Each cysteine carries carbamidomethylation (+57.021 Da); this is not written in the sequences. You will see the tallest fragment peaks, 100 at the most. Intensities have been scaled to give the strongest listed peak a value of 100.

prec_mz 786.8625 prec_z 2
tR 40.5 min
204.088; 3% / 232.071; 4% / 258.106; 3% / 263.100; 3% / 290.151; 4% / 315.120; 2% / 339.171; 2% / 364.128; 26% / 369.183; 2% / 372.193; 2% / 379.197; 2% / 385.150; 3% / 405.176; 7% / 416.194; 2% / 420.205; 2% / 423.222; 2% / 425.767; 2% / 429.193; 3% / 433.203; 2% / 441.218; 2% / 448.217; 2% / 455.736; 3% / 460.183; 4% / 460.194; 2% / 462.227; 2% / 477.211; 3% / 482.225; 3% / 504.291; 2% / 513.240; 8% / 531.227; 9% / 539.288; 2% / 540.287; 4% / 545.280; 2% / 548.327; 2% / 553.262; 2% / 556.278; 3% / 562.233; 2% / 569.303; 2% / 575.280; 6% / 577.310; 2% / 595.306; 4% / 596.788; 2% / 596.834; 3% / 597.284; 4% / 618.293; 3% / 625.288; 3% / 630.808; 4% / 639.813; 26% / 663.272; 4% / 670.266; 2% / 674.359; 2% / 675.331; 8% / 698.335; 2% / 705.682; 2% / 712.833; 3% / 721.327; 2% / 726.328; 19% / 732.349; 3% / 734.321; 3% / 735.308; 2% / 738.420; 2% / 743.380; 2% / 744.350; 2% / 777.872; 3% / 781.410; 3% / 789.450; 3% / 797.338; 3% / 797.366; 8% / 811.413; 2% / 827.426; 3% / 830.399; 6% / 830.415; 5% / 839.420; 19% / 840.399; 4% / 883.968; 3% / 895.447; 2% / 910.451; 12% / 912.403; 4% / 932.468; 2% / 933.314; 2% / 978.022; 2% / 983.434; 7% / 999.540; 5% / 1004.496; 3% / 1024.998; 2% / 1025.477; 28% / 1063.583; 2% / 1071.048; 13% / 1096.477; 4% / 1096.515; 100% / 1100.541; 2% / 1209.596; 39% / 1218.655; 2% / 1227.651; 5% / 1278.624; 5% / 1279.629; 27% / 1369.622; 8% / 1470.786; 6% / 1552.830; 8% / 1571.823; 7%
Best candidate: IPEQEELADALCAN [98%]
Mods: only the fixed ones; Formula: C65H105N17O26S; Theoretical neutral mass: 1571.7137 Da; Precursor mass error: -2.1 ppm; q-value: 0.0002; Organism: Caulobacter vibrioides; Specificity: one end was not made by the enzyme
Marked peaks: [(364.13, "y(3)+"), (477.21, "y(4)+"), (663.27, "y(6)+"), (734.32, "y(7)+"), (597.28, "b(5)+"), (726.33, "b(6)+"), (839.42, "b(7)+"), (910.45, "b(8)+"), (1025.48, "b(9)+"), (1096.52, "b(10)+"), (1209.60, "b(11)+"), (1369.62, "b(12)+"), (460.18, "y(4)-NH3+"), (531.23, "y(5)-NH3+"), (698.34, "a(6)+"), (811.41, "a(7)+"), (258.11, "EQ internal"), (416.19, "ALCA internal"), (429.19, "ELAD internal")]

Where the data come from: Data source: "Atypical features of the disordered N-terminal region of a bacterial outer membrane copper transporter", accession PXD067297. Sample species: Caulobacter vibrioides NA1000. Recorded for this sample: strain: NA1000; medium: PYE. Protease used: trypsin. Spectra from timsTOF Pro.